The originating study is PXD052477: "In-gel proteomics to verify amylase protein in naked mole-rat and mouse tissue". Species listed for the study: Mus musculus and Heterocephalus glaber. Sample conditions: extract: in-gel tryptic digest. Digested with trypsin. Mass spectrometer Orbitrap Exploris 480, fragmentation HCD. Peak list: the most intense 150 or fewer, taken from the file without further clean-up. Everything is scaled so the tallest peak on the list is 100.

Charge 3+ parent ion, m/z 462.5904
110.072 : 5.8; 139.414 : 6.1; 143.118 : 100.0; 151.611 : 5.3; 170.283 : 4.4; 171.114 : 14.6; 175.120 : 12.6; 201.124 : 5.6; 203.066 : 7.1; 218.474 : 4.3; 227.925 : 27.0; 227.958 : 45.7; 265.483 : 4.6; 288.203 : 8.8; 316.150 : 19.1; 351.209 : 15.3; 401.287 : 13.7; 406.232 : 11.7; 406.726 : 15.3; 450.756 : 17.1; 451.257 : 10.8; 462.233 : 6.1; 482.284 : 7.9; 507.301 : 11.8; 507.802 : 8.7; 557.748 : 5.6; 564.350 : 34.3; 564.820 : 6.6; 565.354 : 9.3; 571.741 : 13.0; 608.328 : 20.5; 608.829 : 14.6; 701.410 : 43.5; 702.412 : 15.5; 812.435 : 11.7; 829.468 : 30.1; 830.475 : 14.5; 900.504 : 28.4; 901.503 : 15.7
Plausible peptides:
  GISDLAQHYLLR 99%
Mods: none; Chemical formula: C62H100N18O18; Calculated monoisotopic mass: 1384.7463 Da; Cleavages seen: 9 of 11; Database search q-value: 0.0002; Order not shown by the fragments: G1-I2, S3-D4
What each peak is:
mz,ion
143.118,a2
701.410,y5
564.350,y4
829.468,y6
900.504,y7
608.328,y10++
316.150,int. ISD
450.756,y7++
901.503,y7 M+1
702.412,y5 M+1
351.209,y5++
406.726,y6-NH3++
608.829,y10++ M+1
171.114,b2
830.475,y6 M+1
401.287,y3
175.120,y1
507.301,y8++
812.435,y6-NH3
451.257,y7++ M+1
565.354,y4 M+1
288.203,y2
507.802,y8++ M+1
203.066,int. SD
110.072,imm H
201.124,int. IS